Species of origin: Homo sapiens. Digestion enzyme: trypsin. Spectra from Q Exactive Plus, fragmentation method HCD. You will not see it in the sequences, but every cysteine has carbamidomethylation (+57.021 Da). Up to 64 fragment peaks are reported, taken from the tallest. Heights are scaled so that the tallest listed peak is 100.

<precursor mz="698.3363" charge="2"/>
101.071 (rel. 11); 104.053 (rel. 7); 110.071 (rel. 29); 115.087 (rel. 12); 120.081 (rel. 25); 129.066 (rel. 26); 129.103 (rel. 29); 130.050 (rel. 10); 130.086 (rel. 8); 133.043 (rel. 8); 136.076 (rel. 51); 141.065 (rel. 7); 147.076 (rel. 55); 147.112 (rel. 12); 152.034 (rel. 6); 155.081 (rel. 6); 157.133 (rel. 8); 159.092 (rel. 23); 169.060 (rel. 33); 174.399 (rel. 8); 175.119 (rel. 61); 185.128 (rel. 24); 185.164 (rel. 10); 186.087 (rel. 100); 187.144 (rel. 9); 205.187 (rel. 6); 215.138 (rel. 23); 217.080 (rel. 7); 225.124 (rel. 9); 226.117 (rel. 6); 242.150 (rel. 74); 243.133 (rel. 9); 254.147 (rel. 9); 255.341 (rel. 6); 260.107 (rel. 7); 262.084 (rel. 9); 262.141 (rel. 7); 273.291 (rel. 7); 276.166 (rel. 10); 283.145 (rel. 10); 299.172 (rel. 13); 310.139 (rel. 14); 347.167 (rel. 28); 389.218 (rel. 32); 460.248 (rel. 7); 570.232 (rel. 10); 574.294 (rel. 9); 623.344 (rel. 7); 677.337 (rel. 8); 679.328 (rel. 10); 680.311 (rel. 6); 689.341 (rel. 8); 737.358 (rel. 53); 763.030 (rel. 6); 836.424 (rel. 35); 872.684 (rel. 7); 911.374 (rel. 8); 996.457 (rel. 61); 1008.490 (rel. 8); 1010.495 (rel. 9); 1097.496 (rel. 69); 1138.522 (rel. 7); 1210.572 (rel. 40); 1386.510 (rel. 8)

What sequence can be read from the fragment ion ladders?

For precursor m/z 698.3363 and charge 2+: neutral mass 1394.658 Da.

For the y series, read from the C-terminus and start from water plus a proton (19.018):
y1 175.119: +156.101 = R
y3 347.167: +172.048 = a gap that could be D + G
y4 460.248: +113.081 = L/I
y5 574.294: +114.046 = N
y6 737.358: +163.064 = Y
y7 836.424: +99.066 = V
y8 996.457: +160.033 = C(+57.02)
y9 1097.496: +101.039 = T
What is left from the last y ion to MH+: 298.17 = a gap that this step does not resolve

b series | from N-terminus | start H+ (1.007):
b2 186.087: +185.080 = a gap that could be A + N, or G + Q
b3 299.172: +113.085 = L/I

Result: (185.080 Da)LTCVYNL(172.048 Da)R, incomplete where a mass is shown. L = Leu or Ile.

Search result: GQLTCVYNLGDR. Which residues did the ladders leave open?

GQ accounts for the 185.080 gap (calc. 185.080).
GD accounts for the 172.048 gap (calc. 172.048).
Total: 1394.661 Da calculated, 1394.658 Da from the precursor.

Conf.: secure, 99%
Peak annotations:
186.087,b2
242.150,internal QL
1097.496,y9
175.119,y1
996.457,y8
737.358,y6
136.076,imm Y
836.424,y7
169.060,b2-NH3
347.167,y3
215.138,internal LT
299.172,b3
101.071,imm Q
574.294,y5
262.084,internal TC
187.144,internal LT-CO
133.043,imm C(cam)
260.107,internal CV
460.248,y4